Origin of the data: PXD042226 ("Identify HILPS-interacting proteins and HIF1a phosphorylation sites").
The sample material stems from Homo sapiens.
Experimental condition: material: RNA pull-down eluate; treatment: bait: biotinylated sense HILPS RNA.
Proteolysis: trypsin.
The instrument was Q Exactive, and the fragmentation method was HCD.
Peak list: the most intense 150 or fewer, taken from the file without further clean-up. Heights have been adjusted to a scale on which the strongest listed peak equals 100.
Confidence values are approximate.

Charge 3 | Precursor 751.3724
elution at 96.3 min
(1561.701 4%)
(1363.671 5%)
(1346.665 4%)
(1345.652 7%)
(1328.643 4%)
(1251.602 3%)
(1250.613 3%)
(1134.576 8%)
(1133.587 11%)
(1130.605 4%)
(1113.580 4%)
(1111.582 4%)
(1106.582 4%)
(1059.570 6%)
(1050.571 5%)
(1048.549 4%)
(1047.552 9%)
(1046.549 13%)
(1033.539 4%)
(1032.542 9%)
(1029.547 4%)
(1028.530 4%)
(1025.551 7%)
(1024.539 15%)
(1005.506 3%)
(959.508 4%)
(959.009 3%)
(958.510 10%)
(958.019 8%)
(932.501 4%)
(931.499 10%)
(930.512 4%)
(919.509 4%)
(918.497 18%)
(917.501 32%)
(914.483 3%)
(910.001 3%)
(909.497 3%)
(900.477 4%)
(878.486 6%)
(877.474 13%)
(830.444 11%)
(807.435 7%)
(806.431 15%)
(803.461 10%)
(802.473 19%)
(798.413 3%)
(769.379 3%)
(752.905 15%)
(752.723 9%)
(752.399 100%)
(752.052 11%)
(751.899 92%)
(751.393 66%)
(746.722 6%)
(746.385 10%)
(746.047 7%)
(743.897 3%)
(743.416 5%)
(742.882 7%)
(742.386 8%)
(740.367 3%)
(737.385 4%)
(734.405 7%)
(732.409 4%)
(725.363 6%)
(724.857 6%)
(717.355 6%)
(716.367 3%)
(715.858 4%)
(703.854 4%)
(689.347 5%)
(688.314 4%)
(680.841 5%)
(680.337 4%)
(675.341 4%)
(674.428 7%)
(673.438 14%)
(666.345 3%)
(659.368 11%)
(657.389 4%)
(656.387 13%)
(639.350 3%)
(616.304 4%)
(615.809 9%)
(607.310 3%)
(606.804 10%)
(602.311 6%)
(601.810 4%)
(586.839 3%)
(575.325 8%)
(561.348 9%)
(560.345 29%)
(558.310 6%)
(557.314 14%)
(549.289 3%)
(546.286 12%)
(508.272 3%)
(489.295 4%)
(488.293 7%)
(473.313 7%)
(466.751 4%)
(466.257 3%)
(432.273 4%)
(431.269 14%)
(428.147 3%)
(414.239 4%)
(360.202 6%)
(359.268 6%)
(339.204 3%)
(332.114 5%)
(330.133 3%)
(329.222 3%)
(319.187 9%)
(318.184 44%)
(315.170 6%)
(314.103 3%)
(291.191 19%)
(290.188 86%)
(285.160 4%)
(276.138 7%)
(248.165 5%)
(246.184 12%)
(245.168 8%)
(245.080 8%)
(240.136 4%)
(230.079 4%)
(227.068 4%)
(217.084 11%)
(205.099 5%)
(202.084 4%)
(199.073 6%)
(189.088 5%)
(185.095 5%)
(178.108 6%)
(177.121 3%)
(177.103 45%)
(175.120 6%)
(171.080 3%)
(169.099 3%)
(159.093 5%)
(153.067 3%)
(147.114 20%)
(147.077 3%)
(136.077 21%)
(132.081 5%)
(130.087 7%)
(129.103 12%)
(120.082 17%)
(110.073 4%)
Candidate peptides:
  (+57.02)-FIIGSVSEDNSEDEISNLVK (85%)
Mods: carbamidomethylation on the N-terminus | Error: +4.3 ppm | Matched intensity: 41% | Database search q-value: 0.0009 | Protein's organism: Homo sapiens
Assignments:
imm(F) 120.082
y1-H2O 129.103
y1-NH3 130.087
y1 147.114
a1 177.103
a1 isotope 178.108
SE-CO internal 189.088
SE-H2O internal 199.073
NS internal 202.084
b1 205.099
SE internal 217.084
ED-H2O internal 227.068
DN internal 230.079
ED internal 245.080
y2 246.184
a2 290.188
a2 isotope 291.191
SED-H2O internal 314.103
ISN internal 315.170
b2 318.184
b2 isotope 319.187
SED internal 332.114
y3 359.268
SNLV internal 414.239
b3 431.269
b3 isotope 432.273
y4 473.313
b4 488.293
b4 isotope 489.295
b5-H2O 557.314
y5 560.345
y5 isotope 561.348
b5 575.325
b6-H2O 656.387
b6-H2O isotope 657.389
b7-H2O 743.416
y7 802.473
y8-NH3 900.477
y8 917.501
y8 isotope 918.497
y8 2nd isotope 919.509
b9 1005.506
y9-H2O 1028.530
y9 1046.549
y9 isotope 1047.552
y9 2nd isotope 1048.549
y10 1133.587
y14-NH3 1561.701